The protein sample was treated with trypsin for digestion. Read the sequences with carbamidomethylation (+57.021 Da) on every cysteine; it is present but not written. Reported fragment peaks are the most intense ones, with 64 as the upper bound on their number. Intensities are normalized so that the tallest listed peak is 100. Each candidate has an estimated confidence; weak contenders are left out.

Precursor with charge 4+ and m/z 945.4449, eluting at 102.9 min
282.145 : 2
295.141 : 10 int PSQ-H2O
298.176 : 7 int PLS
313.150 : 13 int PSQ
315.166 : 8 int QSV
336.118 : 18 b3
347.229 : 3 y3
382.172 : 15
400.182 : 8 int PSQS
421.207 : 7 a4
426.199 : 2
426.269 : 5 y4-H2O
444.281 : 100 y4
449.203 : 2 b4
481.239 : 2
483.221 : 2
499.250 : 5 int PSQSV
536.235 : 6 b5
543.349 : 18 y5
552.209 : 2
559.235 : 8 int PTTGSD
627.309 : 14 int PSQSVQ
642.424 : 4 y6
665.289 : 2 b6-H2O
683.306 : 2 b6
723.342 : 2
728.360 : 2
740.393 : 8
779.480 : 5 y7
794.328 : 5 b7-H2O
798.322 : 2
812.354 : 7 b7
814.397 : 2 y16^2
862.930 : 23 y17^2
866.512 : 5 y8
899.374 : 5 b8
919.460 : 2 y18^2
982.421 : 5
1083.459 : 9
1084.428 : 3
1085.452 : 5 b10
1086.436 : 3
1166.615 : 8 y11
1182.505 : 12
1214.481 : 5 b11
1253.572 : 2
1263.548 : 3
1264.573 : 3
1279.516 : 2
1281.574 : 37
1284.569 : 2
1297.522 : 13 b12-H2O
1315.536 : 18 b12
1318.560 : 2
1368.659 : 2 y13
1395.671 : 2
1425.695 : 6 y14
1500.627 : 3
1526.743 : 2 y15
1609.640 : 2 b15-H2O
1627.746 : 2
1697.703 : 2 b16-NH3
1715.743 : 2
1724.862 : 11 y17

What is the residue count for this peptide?
36 residues.

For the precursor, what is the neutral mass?
3777.750 Da, obtained as 4 × (m/z − 1.00728).

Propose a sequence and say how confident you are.
YGDLSFESGEETPSQSVQIPTTGSDGNESHVVPLSK, confident